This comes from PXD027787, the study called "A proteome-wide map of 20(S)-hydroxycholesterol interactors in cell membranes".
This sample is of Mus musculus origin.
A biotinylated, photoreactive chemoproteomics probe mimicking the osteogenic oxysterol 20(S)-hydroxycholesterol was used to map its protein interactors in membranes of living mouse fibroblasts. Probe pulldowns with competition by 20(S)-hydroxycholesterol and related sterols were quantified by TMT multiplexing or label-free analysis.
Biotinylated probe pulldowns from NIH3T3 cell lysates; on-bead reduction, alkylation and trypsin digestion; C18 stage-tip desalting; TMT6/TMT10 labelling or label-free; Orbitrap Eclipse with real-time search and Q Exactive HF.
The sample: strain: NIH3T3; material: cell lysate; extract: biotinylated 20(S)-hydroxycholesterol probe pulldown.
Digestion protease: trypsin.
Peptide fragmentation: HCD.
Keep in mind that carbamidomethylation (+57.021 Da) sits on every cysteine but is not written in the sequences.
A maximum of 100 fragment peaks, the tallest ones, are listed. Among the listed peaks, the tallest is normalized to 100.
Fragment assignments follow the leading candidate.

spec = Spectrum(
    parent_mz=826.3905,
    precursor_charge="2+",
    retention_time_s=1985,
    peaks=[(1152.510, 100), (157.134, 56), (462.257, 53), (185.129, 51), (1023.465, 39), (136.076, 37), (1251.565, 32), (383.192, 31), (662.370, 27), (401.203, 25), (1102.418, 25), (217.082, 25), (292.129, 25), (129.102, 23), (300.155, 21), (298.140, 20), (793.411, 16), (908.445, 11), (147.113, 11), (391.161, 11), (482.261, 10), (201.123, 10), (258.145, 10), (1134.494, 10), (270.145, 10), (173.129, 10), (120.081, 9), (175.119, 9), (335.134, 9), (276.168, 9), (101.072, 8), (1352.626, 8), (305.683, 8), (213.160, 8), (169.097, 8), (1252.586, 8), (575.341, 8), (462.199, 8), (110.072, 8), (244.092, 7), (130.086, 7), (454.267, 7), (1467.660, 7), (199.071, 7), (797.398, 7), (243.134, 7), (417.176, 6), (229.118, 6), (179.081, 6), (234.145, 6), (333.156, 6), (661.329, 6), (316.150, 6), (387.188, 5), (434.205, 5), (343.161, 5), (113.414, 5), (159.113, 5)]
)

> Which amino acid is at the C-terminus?
That is lysine (K).

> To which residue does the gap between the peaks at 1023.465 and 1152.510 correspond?
The match is glutamate (E): gap 129.045, residue mass 129.043.

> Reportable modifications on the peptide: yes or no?
No, none.

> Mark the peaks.
mz,ion
147.11,y1+ +K
462.26,y4+ +SVE
575.34,y5+ +I
662.37,y6+ +S
793.41,y7+ +M
908.45,y8+ +D
1023.47,y9+ +D
1152.51,y10+ +E
1352.63,y12+ +TV
1467.66,y13+ +D
185.13,b2+ +AL
300.16,b3+ +D
401.20,b4+ +T
129.10,y1-H2O+
130.09,y1-NH3+
258.15,y2-H2O+
1134.49,y10-H2O+
383.19,b4-H2O+
482.26,b5-H2O+
157.13,a2+
173.13,TV-CO internal
199.07,DT-H2O internal
201.12,TV internal
217.08,DT internal
229.12,LD internal
298.14,DTV-H2O internal
316.15,DTV internal

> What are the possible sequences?
ALDTVEDDMSISVEK (prob. 0.99)

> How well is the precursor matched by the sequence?
With a calculated m/z of 826.3902, the error comes to +0.4 ppm.